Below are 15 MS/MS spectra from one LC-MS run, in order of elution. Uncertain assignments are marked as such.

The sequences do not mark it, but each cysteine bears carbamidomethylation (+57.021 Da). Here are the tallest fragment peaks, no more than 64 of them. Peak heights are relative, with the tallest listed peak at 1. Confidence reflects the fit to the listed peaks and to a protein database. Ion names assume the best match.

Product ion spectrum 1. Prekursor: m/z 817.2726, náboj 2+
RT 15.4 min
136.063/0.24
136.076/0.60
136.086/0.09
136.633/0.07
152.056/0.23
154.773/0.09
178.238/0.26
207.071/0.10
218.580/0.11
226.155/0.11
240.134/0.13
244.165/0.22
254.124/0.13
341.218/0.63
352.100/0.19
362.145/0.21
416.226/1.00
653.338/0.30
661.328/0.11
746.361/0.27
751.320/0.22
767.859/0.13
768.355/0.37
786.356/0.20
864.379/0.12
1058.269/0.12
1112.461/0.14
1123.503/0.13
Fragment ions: {"416.23": "y4+", "751.32": "y7+ +PGT[+79.9663]", "653.34": "y7-H3PO4+", "136.08": "Y immonium"}
Leading candidate: SGYSS[+79.9663]PGS[+79.9663]PGT[+79.9663]PGSR
Certainty: 0.15
Not ruled out: SGYS[+79.9663]S[+79.9663]PGSPGT[+79.9663]PGSR, probability 0.15; SGYS[+79.9663]SPGS[+79.9663]PGT[+79.9663]PGSR, probability 0.10; S[+79.9663]GYSS[+79.9663]PGSPGT[+79.9663]PGSR, probability 0.05
Measured neutral mass: 1632.531 Da

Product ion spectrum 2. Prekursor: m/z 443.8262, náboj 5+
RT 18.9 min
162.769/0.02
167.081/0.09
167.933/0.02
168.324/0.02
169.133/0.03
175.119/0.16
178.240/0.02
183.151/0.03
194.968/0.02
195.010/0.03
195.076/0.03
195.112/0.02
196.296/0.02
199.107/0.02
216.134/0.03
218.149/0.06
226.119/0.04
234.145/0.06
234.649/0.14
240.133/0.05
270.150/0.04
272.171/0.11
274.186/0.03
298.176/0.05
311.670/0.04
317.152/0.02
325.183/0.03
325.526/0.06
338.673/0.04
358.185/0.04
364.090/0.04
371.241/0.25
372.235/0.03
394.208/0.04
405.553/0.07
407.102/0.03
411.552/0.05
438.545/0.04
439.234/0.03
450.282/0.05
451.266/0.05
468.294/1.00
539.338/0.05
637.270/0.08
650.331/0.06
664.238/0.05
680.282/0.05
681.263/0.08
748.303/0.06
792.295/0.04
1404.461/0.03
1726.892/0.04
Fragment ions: {"175.12": "y1+ +R", "274.19": "y2+ +V", "371.24": "y3+ +P", "681.26": "b10++"}
Leading candidate: LLS[+79.9663]LHLRS[+79.9663]NS[+79.9663]LRTIPVR
Certainty: 0.15
Not ruled out: LLS[+79.9663]LHLRS[+79.9663]NSLRT[+79.9663]IPVR, probability 0.10; LLS[+79.9663]LHLRSNS[+79.9663]LRT[+79.9663]IPVR, probability 0.10; LLSLHLRS[+79.9663]NS[+79.9663]LRT[+79.9663]IPVR, probability 0.05
Measured neutral mass: 2214.095 Da

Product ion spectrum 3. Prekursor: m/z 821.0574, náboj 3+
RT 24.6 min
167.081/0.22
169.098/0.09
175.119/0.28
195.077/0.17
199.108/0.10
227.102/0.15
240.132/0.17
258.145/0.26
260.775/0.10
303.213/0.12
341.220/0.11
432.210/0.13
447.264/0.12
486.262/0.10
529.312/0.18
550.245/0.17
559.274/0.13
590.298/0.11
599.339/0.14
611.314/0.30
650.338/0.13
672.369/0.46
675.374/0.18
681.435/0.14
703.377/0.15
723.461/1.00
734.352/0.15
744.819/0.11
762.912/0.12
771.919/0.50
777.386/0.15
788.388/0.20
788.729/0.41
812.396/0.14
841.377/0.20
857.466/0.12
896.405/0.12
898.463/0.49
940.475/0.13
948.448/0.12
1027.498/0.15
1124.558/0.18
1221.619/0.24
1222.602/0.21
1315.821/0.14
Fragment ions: {"447.26": "y4+", "672.37": "y7+ +PAG", "898.46": "y9+ +PE", "1027.50": "y10+ +E", "1124.56": "y11+ +P", "1221.62": "y12+ +P", "611.31": "y12++", "258.15": "y2-NH3+", "486.26": "y5-H2O+"}
Leading candidate: KTSNSVEKTPS[+79.9663]PPEPEPAGTAQK at M+1
Certainty: 0.25
Not ruled out: KTSNSVEKT[+79.9663]PSPPEPEPAGTAQK at M+1, probability 0.25; KT[+79.9663]SN[+0.9840]SVEKTPSPPEPEPAGTAQK, probability 0.20; KTSNS[+79.9663]VEKTPSPPEPEPAGTAQK at M+1, probability 0.05
Measured neutral mass: 2460.150 Da (M+1 peak)

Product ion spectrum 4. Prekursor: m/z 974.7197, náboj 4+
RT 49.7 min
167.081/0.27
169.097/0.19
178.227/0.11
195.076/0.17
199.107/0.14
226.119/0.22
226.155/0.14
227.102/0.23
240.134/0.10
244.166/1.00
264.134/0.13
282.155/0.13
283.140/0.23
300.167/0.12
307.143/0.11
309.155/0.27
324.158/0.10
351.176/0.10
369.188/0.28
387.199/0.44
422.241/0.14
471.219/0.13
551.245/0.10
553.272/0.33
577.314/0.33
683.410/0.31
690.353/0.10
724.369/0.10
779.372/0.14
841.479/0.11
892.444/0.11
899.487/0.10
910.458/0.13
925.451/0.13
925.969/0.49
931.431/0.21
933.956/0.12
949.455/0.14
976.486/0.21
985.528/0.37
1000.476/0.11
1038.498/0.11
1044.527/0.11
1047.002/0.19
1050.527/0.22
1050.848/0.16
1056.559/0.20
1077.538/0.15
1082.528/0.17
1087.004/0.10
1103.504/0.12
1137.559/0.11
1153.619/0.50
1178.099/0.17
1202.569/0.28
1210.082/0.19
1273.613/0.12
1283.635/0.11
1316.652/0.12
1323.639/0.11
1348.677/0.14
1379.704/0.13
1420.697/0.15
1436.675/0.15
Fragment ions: {"244.17": "y2+ +PK", "683.41": "y7+", "841.48": "y9+ +AS", "985.53": "y11+ +SG", "1056.56": "y12+ +A", "1153.62": "y13+ +P", "577.31": "y13++", "1379.70": "y15+ +PE", "690.35": "y15++", "1178.10": "y23++", "300.17": "b3+ +GNK", "387.20": "b4+ +S", "226.16": "y2-H2O+", "282.16": "b3-H2O+", "283.14": "b3-NH3+", "369.19": "b4-H2O+", "553.27": "b6-H2O+", "1103.50": "b12-H3PO4+", "1210.08": "b24-H3PO4++", "169.10": "internal-PA", "199.11": "internal-TP", "226.12": "internal-PGA", "227.10": "internal-PE", "240.13": "internal-PAA", "324.16": "internal-PEP", "471.22": "internal-PASGAS"}
Leading candidate: GNKSPSPPPDGS[+79.9663]PAATPEIRVN[+0.9840]HEPEPASGASPGATIPK
Certainty: 0.90
Error: +1.8 ppm | Protein's organism: Mus musculus | Measured neutral mass: 3894.850 Da

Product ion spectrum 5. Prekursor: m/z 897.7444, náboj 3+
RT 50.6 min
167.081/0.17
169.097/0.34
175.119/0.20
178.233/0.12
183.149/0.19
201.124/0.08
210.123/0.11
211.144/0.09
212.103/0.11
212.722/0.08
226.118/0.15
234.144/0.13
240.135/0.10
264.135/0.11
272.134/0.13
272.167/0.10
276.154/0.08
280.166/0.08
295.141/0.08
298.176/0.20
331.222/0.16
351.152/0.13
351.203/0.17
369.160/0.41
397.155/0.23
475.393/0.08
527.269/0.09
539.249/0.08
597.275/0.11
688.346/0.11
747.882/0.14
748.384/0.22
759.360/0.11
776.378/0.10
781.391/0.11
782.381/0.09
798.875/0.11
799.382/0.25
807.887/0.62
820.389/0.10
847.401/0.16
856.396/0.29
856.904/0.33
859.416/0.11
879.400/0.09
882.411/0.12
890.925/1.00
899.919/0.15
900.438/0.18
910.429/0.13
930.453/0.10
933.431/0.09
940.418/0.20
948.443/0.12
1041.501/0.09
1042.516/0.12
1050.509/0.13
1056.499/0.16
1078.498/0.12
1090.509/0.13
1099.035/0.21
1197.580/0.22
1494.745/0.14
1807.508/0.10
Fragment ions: {"175.12": "y1+ +R", "331.22": "y2+ +R", "948.44": "y8+", "597.28": "y11++ +GST", "759.36": "y14++ +PLN", "807.89": "y15++ +P", "169.10": "b2+ +AP", "798.88": "y15-H2O++", "799.38": "y15-NH3++", "890.93": "y17-H3PO4++", "351.20": "b4-H2O+", "280.17": "internal-PIS-H2O", "298.18": "internal-PIS"}
Leading candidate: APISLSQDPS[+79.9663]PPLNGSTTSCGPDRR at M+1
Certainty: 0.75
Not ruled out: APIS[+79.9663]LSQDPSPPLNGSTTSCGPDRR at M+1, probability 0.10
Measured neutral mass: 2690.211 Da (M+1 peak)

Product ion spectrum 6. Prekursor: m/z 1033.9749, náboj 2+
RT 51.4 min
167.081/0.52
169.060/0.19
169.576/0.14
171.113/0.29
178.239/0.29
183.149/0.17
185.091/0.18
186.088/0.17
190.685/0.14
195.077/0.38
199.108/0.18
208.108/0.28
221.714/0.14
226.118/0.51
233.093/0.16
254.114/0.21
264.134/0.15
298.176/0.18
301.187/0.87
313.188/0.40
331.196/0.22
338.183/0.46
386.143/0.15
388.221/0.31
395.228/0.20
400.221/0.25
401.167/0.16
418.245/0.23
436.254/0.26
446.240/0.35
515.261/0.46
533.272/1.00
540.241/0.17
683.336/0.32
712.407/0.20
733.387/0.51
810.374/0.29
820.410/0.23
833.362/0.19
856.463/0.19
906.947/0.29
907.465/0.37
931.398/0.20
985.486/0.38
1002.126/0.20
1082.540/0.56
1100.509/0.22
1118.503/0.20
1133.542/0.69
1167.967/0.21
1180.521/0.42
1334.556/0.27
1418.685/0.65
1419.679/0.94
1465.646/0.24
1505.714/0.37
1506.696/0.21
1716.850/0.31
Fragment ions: {"301.19": "y3+ +PGK", "388.22": "y4+ +S", "733.39": "y7+ +PTF", "820.41": "y8+ +S", "1133.54": "y11+ +PSE", "1418.69": "y14+ +PST", "1505.71": "y15+ +S", "906.95": "y18++ +PPL", "1334.56": "b13+", "254.11": "b3-H3PO4+", "298.18": "internal-PLS", "395.23": "internal-PPLS", "401.17": "internal-PSES", "1419.68": "y14+ 13C"}
Leading candidate: SS[+79.9663]PPLSPSTPSESPTFSPGK
Certainty: 0.65
Not ruled out: S[+79.9663]SPPLSPSTPSESPTFSPGK, probability 0.25
Protein's organism: Mus musculus | Measured neutral mass: 2065.935 Da

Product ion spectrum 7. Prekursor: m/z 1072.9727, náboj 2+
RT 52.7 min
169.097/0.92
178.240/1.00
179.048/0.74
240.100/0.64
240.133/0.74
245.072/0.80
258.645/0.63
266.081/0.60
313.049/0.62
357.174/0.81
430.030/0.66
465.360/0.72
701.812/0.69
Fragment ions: none
Leading candidate: unassigned
Measured neutral mass: 2143.931 Da

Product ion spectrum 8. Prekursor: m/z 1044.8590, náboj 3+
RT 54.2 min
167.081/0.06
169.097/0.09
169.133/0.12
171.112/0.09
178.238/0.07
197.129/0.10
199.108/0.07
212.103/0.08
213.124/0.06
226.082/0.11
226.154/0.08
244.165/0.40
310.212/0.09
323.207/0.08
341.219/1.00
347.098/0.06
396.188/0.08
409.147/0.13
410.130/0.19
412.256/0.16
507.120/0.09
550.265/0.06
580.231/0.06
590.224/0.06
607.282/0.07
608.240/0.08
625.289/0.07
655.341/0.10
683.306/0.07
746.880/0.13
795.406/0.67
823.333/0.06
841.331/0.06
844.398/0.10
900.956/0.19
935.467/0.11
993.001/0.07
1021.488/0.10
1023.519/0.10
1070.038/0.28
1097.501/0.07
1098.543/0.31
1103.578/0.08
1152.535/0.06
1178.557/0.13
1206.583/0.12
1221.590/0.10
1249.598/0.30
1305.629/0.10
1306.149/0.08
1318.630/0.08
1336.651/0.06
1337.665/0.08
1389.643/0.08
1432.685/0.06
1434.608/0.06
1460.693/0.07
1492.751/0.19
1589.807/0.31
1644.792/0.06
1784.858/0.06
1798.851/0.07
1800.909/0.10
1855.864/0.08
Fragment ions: none
Leading candidate: unknown
Measured neutral mass: 3131.555 Da

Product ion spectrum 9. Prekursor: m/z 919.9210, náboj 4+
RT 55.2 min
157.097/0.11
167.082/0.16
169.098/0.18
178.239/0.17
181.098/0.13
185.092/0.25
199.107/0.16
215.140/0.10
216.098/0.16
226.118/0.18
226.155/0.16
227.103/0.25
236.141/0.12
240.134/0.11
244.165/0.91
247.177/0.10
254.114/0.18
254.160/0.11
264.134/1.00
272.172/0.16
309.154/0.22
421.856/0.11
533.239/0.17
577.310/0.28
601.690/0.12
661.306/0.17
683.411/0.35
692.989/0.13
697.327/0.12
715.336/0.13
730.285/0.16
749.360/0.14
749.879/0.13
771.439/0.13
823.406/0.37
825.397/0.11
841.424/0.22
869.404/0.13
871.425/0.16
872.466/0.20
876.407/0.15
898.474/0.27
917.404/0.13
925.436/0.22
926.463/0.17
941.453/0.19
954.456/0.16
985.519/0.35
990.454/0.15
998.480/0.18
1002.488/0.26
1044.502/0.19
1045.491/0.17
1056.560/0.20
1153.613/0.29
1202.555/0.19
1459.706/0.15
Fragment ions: {"244.17": "y2+ +PK", "683.41": "y7+", "985.52": "y11+", "1056.56": "y12+ +A", "1153.61": "y13+ +P", "577.31": "y13++", "823.41": "y17++", "1044.50": "y31+++", "185.09": "b2+ +SP", "226.16": "y2-H2O+", "167.08": "b2-H2O+", "254.11": "b3-H3PO4+", "157.10": "a2+", "216.10": "internal-ASG", "226.12": "internal-PGA", "240.13": "internal-PAA"}
Leading candidate: SPS[+79.9663]PPPDGS[+79.9663]PAATPEIRVN[+0.9840]HEPEPASGASPGATIPK
Certainty: 0.30
Not ruled out: SPS[+79.9663]PPPDGSPAAT[+79.9663]PEIRVNHEPEPASGASPGATIPK at M+1, probability 0.10; SPS[+79.9663]PPPDGS[+79.9663]PAATPEIRVNHEPEPASGASPGATIPK at M+1, probability 0.10; S[+79.9663]PSPPPDGSPAAT[+79.9663]PEIRVNHEPEPASGASPGATIPK at M+1, probability 0.10
Measured neutral mass: 3675.655 Da

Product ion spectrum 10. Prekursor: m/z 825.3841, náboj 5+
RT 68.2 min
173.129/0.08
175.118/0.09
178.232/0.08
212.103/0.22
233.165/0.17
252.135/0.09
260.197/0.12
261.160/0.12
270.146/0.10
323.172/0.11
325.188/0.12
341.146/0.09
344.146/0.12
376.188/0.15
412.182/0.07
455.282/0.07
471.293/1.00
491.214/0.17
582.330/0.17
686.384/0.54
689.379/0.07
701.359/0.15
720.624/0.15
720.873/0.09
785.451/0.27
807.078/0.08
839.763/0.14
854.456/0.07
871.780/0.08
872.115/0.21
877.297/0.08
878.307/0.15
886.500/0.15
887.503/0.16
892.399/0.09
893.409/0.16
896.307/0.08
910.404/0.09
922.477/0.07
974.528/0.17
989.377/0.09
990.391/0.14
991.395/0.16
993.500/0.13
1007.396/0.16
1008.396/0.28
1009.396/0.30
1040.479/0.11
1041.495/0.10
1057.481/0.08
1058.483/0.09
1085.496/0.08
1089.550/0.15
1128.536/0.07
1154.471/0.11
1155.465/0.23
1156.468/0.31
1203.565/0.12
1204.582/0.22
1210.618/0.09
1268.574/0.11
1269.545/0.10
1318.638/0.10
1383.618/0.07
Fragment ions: none
Leading candidate: none found
Measured neutral mass: 4121.884 Da

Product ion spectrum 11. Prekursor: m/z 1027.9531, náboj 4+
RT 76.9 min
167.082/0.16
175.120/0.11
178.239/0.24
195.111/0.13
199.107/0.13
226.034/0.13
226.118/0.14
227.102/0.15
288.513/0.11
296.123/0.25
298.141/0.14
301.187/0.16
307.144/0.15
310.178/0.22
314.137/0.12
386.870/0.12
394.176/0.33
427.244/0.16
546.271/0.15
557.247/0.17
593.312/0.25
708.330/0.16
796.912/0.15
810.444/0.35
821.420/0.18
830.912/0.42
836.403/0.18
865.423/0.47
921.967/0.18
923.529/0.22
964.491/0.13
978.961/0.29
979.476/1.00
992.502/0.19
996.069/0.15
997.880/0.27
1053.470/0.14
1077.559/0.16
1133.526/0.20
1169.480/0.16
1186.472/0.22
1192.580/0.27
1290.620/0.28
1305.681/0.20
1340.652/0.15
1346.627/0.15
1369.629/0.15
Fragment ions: {"307.14": "y2+ +CK", "394.18": "y3+ +S", "810.44": "b7+", "923.53": "b8+ +L", "1186.47": "y10-H3PO4+"}
Leading candidate: IRQPSIDLTDDDQTSSVPHSAISDIMSS[+79.9663]DQETYSCK at M+2
Certainty: 0.20
Not ruled out: IRQPSIDLTDDDQTSSVPHSAISDIMS[+79.9663]SDQETYSCK at M+2, probability 0.20; IRQPSIDLTDDDQTSSVPHSAISDIMSSDQET[+79.9663]YSCK at M+2, probability 0.10
Measured neutral mass: 4107.783 Da (M+2 peak)

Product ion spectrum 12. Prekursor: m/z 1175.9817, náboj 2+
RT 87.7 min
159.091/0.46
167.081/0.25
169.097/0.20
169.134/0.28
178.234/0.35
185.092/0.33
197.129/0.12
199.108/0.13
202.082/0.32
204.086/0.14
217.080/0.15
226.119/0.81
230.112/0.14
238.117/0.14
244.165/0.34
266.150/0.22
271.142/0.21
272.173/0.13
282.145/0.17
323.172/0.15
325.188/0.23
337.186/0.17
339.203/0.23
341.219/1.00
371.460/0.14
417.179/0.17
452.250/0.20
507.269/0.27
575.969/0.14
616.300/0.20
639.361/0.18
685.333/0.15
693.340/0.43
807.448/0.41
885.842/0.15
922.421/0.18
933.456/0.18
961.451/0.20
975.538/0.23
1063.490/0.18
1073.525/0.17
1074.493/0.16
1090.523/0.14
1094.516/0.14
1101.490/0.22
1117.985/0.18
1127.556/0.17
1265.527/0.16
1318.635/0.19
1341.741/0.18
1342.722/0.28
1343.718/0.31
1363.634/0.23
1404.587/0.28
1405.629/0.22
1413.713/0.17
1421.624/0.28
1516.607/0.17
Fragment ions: {"507.27": "y5+", "693.34": "y7+ +GE", "1265.53": "y12+", "202.08": "b2+ +SN", "159.09": "W immonium"}
Leading candidate: SNISGWWSS[+79.9663]DDNLDGEGGAFR at M+1
Certainty: 0.20
Not ruled out: SNISGWWS[+79.9663]SDDNLDGEGGAFR at M+1, probability 0.15
Measured neutral mass: 2349.949 Da (M+1 peak)

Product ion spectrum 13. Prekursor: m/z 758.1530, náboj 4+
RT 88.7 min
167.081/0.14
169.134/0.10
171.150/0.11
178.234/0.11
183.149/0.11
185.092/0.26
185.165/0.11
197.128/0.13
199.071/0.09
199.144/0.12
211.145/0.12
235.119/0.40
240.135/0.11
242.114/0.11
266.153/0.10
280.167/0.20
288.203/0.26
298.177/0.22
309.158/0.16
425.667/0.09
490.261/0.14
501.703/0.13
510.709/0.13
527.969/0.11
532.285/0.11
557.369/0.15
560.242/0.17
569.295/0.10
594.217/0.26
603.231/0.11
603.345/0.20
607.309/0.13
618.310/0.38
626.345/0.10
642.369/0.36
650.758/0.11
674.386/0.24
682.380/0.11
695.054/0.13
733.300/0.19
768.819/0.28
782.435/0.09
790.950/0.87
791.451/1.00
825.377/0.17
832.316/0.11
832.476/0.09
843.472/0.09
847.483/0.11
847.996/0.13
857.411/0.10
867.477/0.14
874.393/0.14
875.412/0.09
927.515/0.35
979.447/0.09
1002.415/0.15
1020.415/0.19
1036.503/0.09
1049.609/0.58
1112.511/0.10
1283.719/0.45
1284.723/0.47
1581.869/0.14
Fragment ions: none
Leading candidate: no peptide assigned
Measured neutral mass: 3028.583 Da

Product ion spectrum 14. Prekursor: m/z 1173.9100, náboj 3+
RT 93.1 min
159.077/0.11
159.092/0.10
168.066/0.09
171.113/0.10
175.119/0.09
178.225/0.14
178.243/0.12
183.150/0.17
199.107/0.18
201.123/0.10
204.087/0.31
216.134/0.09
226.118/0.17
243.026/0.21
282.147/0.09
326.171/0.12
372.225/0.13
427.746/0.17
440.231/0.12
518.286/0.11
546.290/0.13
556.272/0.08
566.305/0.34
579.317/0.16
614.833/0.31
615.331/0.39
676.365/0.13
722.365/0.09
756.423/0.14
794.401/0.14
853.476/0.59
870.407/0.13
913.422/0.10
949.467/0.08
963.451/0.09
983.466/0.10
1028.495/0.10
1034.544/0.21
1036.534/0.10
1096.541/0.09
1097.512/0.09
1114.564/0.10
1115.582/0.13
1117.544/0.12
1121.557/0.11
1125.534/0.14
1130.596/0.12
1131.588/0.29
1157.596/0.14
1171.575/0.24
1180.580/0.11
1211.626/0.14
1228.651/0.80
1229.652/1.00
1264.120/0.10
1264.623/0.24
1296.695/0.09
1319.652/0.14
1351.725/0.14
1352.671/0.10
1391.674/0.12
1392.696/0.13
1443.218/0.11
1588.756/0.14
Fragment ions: {"175.12": "y1+ +R", "1034.54": "y10+", "1131.59": "y11+ +P", "566.31": "y11++", "1228.65": "y12+ +P", "614.83": "y12++", "201.12": "b2+ +IS", "546.29": "y5-NH3+", "1114.56": "y11-NH3+", "1211.63": "y12-NH3+", "1096.54": "b20-H3PO4++", "579.32": "internal-PPPTVS", "615.33": "y12++ 13C", "1229.65": "y12+ 13C"}
Leading candidate: ISKFS[+79.9663]PIEEAKDVESDLASYPPPTVSSSLTSR at M+2
Certainty: 0.55
Measured neutral mass: 3518.708 Da (M+2 peak)

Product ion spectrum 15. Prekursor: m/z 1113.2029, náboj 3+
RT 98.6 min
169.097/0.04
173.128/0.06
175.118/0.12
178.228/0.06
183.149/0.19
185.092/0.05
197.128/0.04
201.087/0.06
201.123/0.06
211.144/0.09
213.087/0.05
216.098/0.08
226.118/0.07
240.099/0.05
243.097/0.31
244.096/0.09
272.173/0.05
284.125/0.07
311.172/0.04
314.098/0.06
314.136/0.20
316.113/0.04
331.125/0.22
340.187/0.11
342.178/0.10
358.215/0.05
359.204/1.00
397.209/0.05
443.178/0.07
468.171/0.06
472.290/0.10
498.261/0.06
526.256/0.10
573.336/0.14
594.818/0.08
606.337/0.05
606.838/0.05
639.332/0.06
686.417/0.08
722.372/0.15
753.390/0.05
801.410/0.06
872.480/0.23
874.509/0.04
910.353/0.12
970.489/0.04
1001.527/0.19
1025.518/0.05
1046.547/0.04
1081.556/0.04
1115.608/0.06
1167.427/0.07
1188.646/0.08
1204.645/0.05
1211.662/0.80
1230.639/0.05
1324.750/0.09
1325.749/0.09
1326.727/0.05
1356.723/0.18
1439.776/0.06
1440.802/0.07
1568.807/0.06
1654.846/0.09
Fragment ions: {"175.12": "y1+ +R", "1211.66": "y9+", "606.34": "y9++", "1324.75": "y10+ +I", "753.39": "y11++ +T[+79.9663]", "970.49": "y15++", "201.12": "a2+", "606.84": "y9++ 13C", "1325.75": "y10+ 13C"}
Leading candidate: LDETGNLMISEGHFASET[+79.9663]IRTRLMELHR at M+1
Certainty: 0.25
Not ruled out: LDETGNLMISEGHFAS[+79.9663]ETIRTRLMELHR at M+1, probability 0.10; LDET[+79.9663]GNLMISEGHFASETIRTRLMELHR at M+1, probability 0.10; LDETGNLMISEGHFASETIRT[+79.9663]RLMELHR at M+1, probability 0.05
Measured neutral mass: 3336.587 Da (M+1 peak)

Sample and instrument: The material is from Mus musculus. Sample details: strain: C57; material: sensorimotor cortex homogenate; treatment: monomeric alpha-synuclein (control); time: 3 months post-injection; extract: phosphopeptide enrichment (PolyMAC). The digest was prepared with trypsin. Instrument = Orbitrap Fusion Lumos; fragmentation = HCD.